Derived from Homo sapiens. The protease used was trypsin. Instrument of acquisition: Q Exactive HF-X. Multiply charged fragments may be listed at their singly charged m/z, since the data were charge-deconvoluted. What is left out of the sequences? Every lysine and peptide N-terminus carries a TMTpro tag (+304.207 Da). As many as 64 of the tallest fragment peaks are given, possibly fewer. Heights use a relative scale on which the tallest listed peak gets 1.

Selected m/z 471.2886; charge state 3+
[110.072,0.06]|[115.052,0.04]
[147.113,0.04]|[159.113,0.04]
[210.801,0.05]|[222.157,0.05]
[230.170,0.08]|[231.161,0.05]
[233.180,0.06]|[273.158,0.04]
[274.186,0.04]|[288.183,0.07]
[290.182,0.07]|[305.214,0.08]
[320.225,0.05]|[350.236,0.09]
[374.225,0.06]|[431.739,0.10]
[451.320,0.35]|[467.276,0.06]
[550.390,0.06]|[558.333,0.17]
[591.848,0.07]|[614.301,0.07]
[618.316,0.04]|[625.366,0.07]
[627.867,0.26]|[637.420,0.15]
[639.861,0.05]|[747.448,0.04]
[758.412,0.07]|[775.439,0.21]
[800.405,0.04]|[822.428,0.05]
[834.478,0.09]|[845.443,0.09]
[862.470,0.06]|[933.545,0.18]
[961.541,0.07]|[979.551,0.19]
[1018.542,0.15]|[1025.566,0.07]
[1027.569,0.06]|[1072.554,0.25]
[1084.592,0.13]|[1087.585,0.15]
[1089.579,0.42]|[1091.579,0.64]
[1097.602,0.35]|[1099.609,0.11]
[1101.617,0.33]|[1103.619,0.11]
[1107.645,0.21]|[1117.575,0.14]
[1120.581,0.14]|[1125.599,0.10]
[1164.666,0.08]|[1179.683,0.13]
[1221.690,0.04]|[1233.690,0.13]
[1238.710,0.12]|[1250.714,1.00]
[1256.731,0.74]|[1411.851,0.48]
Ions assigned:
- 451.320: y1 +K
- 550.390: y2 +V
- 637.420: y3 +S
- 231.161: b1++ +R
- 288.183: b2++ +N
- 775.439: b4 +AE
- 862.470: b5 +S
- 431.739: b5++
- 961.541: b6 +V
- 558.333: b2-NH3
- 758.412: b4-NH3
- 845.443: b5-NH3
- 747.448: a4
- 834.478: a5
- 933.545: a6
- 1411.851: prec
- 305.214: intact tag
Possible identities:
1. RNAESVK, 98%
Mods: only the fixed ones
Molecular formula: C48[13C]14H108N14[15N]4O18
Calculated monoisotopic mass: 1410.8440 Da
Precursor mass error: -0.0 ppm
Intensity explained: 24%
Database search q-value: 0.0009
Measured neutral mass: 1410.844 Da